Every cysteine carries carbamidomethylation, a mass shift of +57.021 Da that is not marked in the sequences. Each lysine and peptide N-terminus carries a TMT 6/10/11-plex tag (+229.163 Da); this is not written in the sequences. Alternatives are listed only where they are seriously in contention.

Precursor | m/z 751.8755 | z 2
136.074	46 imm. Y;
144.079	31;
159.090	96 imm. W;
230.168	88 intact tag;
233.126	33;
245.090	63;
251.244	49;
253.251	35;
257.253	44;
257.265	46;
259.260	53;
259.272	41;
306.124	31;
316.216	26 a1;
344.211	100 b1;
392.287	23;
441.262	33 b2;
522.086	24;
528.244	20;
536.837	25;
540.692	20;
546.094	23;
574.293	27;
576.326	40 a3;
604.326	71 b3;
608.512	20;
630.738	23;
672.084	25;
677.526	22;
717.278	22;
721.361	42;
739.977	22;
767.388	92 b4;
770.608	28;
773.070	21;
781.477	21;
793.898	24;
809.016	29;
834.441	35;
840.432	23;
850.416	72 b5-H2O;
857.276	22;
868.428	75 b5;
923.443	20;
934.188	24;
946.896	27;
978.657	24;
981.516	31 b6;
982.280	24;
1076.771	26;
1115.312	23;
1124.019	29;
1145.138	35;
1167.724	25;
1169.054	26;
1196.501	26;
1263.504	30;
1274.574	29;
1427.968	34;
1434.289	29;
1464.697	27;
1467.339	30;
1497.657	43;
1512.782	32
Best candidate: NPYYTLIM[Oxidation]WG, 0.99
Calculated monoisotopic mass: 1501.7478 Da; Explained intensity: 33%; Bond coverage: 6 of 9; From protein: Uncharacterized protein (MGAL_10B050894, A0A8B6H2S7); Position in protein: 455-464; Protein's organism: Mytilus galloprovincialis; Residues the ladder does not order: I7-G10

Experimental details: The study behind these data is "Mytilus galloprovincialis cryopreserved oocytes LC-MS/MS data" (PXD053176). Organism of origin: Mytilus galloprovincialis. Sample conditions: material: oocytes; multiplexed conditions: seawater control, DMSO 1.5 M, ethylene glycol 1.5 M, each cryoprotectant with flash freezing or monitored slow freezing; fraction: 7. Digestion protease: trypsin. Data acquired on LTQ Orbitrap Elite.